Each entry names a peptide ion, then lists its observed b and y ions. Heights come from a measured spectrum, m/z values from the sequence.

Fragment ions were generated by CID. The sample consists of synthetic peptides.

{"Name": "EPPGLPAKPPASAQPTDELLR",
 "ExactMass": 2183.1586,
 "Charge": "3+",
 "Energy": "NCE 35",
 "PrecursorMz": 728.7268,
 "mzs": [422.232, 486.261, 494.261, 530.330, 565.296, 645.357, 649.341, 662.351, 671.362, 697.867, 746.404, 761.915, 843.457, 845.960, 902.502, 931.013, 971.516, 979.539],
 "intensities": [140, 30, 40, 10, 10, 20, 10, 50, 20, 30, 20, 20, 420, 999, 10, 20, 70, 110],
 "ann": ["y7++", "y8++", "b5", "y4", "y10++", "y5", "y12++", "b7", "b14++", "y13++", "y6", "y14++", "y7", "y16++", "y17++", "y18++", "y8", "y19++"]}

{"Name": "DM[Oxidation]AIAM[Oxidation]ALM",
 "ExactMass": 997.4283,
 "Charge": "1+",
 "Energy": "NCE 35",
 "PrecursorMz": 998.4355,
 "mzs": [334.107, 447.191, 481.215, 518.228, 552.252, 665.263, 736.373, 849.384],
 "intensities": [10, 20, 30, 40, 80, 110, 370, 999],
 "ann": ["b3", "b4", "y4", "b5", "y5", "b6", "y7", "b8"]}

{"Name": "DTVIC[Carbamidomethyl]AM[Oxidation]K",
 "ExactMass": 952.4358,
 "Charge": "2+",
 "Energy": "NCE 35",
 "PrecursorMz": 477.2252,
 "mzs": [147.113, 217.082, 294.148, 316.150, 319.654, 365.185, 369.188, 419.712, 429.234, 525.216, 589.265, 638.300, 660.302, 737.368, 807.338],
 "intensities": [10, 160, 20, 190, 40, 70, 250, 30, 180, 470, 30, 999, 20, 470, 60],
 "ann": ["y1", "b2", "y2", "b3", "y5++", "y3", "y6++", "y7++", "b4", "y4", "b5", "y5", "b6", "y6", "b7"]}

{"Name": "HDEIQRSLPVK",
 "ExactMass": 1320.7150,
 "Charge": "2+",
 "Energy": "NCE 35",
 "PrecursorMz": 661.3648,
 "mzs": [246.181, 253.093, 272.179, 312.143, 343.234, 382.136, 390.193, 414.259, 456.318, 470.801, 490.251, 495.220, 535.322, 538.778, 543.350, 588.312, 592.835, 623.278, 699.451, 779.379, 827.510, 866.411, 940.594, 979.496, 1069.636, 1076.548, 1175.617, 1184.663],
 "intensities": [40, 210, 20, 30, 410, 110, 30, 30, 130, 50, 230, 80, 230, 360, 80, 949, 170, 150, 140, 100, 150, 60, 190, 999, 450, 20, 240, 200],
 "ann": ["y2", "b2", "y5++", "b5++", "y3", "b3", "b6++", "y7++", "y4", "y8++", "b8++", "b4", "y9++", "b9++", "y5", "b10++", "y10++", "b5", "y6", "b6", "y7", "b7", "y8", "b8", "y9", "b9", "b10", "y10"]}

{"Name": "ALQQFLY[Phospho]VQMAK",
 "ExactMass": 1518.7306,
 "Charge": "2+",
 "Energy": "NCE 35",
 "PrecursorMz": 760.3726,
 "mzs": [218.150, 313.187, 349.190, 441.246, 466.719, 477.249, 540.253, 576.317, 588.314, 604.283, 668.312, 701.398, 724.854, 819.347, 932.431, 944.428, 1043.496, 1079.500, 1171.555, 1207.558, 1302.595, 1373.632],
 "intensities": [10, 110, 90, 140, 10, 190, 90, 330, 350, 40, 539, 290, 100, 839, 999, 180, 200, 959, 120, 140, 100, 90],
 "ann": ["y2", "b3", "y3", "b4", "y7++", "y4", "y8++", "y5", "b5", "y9++", "y10++", "b6", "y11++", "y6", "y7", "b7", "b8", "y8", "b9", "y9", "b10", "b11"]}

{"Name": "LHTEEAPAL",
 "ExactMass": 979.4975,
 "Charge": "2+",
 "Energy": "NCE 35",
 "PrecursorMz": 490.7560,
 "mzs": [203.139, 251.150, 300.192, 371.229, 389.690, 425.209, 481.241, 610.283, 681.320, 730.362, 778.373, 849.410],
 "intensities": [30, 10, 829, 120, 270, 460, 20, 120, 999, 10, 30, 460],
 "ann": ["y2", "b2", "y3", "y4", "b7++", "b8++", "b4", "b5", "b6", "y7", "b7", "b8"]}

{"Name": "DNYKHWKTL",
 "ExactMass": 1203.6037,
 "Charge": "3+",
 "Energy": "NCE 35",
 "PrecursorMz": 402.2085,
 "mzs": [132.102, 230.077, 233.150, 261.121, 274.166, 329.651, 342.695, 361.245, 393.140, 486.738, 488.274, 537.262, 545.296, 547.324, 658.294, 684.383],
 "intensities": [73, 164, 55, 18, 36, 182, 182, 182, 999, 418, 673, 527, 327, 382, 55, 91],
 "ann": ["y1", "b2", "y2", "b4++", "y4++", "b5++", "y5++", "y3", "b3", "b7++", "y7++", "b8++", "y8++", "y4", "b5", "y5"]}

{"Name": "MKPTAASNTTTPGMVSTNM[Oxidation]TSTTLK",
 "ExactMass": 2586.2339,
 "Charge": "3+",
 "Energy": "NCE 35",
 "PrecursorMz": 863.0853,
 "mzs": [260.197, 357.195, 361.245, 399.207, 401.200, 451.724, 456.229, 458.243, 462.292, 502.247, 506.753, 529.280, 549.324, 550.269, 552.771, 600.317, 601.298, 629.808, 650.372, 665.323, 687.349, 693.834, 695.329, 742.360, 744.863, 788.379, 792.884, 797.407, 801.392, 838.903, 843.408, 893.932, 895.924, 902.440, 911.450, 969.442, 994.469, 1003.488, 1012.498, 1019.966, 1029.988, 1063.482, 1065.506, 1099.530, 1104.535, 1114.006, 1164.529, 1198.598, 1201.588, 1221.072, 1228.604, 1258.610, 1329.639, 1386.660, 1389.650, 1483.713, 1488.719],
 "intensities": [20, 20, 30, 10, 20, 10, 20, 30, 40, 10, 20, 30, 70, 90, 40, 120, 50, 30, 110, 30, 60, 20, 70, 999, 270, 100, 90, 100, 70, 80, 70, 40, 40, 30, 170, 60, 40, 110, 240, 70, 20, 120, 30, 699, 509, 80, 180, 200, 20, 70, 30, 30, 30, 20, 60, 120, 70],
 "ann": ["y2", "b3", "y3", "y7++", "b8++", "b9++", "y8++", "b4", "y4", "b10++", "y9++", "b5", "y5", "y10++", "b11++", "b6", "b12++", "b13++", "y6", "y12++", "b7", "y13++", "b14++", "y14++", "b15++", "b16++", "y15++", "y7", "b8", "b17++", "y16++", "y17++", "b18++", "b9", "y8", "b19++", "y19++", "b10", "y9", "b20++", "y20++", "b21++", "y21++", "y10", "b11", "b22++", "b23++", "y11", "b12", "b24++", "y24++", "b13", "y12", "y13", "b14", "y14", "b15"]}

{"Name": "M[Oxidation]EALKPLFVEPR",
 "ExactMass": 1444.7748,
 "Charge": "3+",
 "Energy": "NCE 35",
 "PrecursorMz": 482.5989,
 "mzs": [175.119, 201.111, 250.645, 272.172, 277.085, 324.179, 343.681, 348.122, 400.223, 401.214, 429.248, 461.206, 473.757, 493.295, 500.283, 523.291, 549.837, 585.356, 587.812, 589.301, 647.351, 649.877, 799.438, 857.488, 946.507],
 "intensities": [20, 20, 40, 230, 60, 30, 10, 60, 40, 140, 90, 999, 170, 60, 150, 30, 150, 440, 50, 30, 90, 100, 30, 50, 20],
 "ann": ["y1", "y3++", "y4++", "y2", "b2", "y5++", "b6++", "b3", "b7++", "y3", "y7++", "b4", "b8++", "y8++", "y4", "b9++", "y9++", "y10++", "b10++", "b5", "y5", "y11++", "b7", "y7", "b8"]}

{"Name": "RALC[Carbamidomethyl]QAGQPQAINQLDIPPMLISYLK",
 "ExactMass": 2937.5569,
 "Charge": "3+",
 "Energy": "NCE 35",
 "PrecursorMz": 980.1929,
 "mzs": [423.260, 510.292, 531.307, 555.777, 591.296, 623.376, 629.319, 647.838, 700.356, 704.859, 736.460, 757.377, 765.934, 768.889, 822.955, 825.431, 867.501, 879.497, 882.944, 885.436, 915.016, 939.486, 964.554, 1027.571, 1061.606, 1091.601, 1102.059, 1110.547, 1120.111, 1155.630, 1158.601, 1174.690, 1181.584, 1215.143, 1219.659, 1258.659, 1289.717, 1294.668, 1340.191, 1356.217, 1396.733, 1402.801, 1408.711, 1530.860, 1644.903, 1877.965],
 "intensities": [10, 40, 100, 10, 30, 20, 20, 40, 30, 20, 20, 20, 10, 150, 40, 220, 50, 30, 350, 200, 50, 999, 80, 180, 889, 20, 30, 70, 20, 20, 30, 120, 30, 40, 10, 20, 200, 80, 30, 30, 40, 80, 30, 20, 30, 40],
 "ann": ["y3", "y4", "y9++", "b10++", "b11++", "y5", "b5", "b12++", "b6", "b13++", "y6", "b7", "y13++", "b14++", "y14++", "b15++", "y7", "y15++", "b16++", "b8", "y16++", "b17++", "y8", "y18++", "y9", "y19++", "b20++", "b10", "y20++", "y21++", "b21++", "y10", "b11", "b22++", "y22++", "b23++", "y11", "b12", "b24++", "y24++", "b25++", "y12", "b13", "y13", "y14", "b17"]}

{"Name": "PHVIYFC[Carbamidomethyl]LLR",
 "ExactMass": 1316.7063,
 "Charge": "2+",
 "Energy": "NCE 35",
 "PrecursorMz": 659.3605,
 "mzs": [235.119, 288.203, 334.187, 379.205, 401.287, 447.271, 561.318, 610.335, 708.386, 757.403, 871.449, 917.434, 984.534, 1030.518, 1083.602, 1143.602],
 "intensities": [819, 30, 230, 10, 20, 180, 100, 509, 270, 70, 619, 30, 989, 30, 999, 70],
 "ann": ["b2", "y2", "b3", "b6++", "y3", "b4", "y4", "b5", "y5", "b6", "y6", "b7", "y7", "b8", "y8", "b9"]}

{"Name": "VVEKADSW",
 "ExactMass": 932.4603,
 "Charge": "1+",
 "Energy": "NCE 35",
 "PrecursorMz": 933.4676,
 "mzs": [292.129, 328.187, 456.282, 478.193, 527.319, 606.288, 642.346, 729.378, 735.331, 834.399],
 "intensities": [10, 60, 220, 30, 539, 509, 969, 999, 609, 60],
 "ann": ["y2", "b3", "b4", "y4", "b5", "y5", "b6", "b7", "y6", "y7"]}

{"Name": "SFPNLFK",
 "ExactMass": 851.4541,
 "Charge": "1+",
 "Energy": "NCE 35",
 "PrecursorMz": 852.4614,
 "mzs": [294.181, 407.265, 446.203, 521.308, 559.287, 618.361, 706.356, 765.429],
 "intensities": [30, 60, 10, 20, 120, 999, 100, 20],
 "ann": ["y2", "y3", "b4", "y4", "b5", "y5", "b6", "y6"]}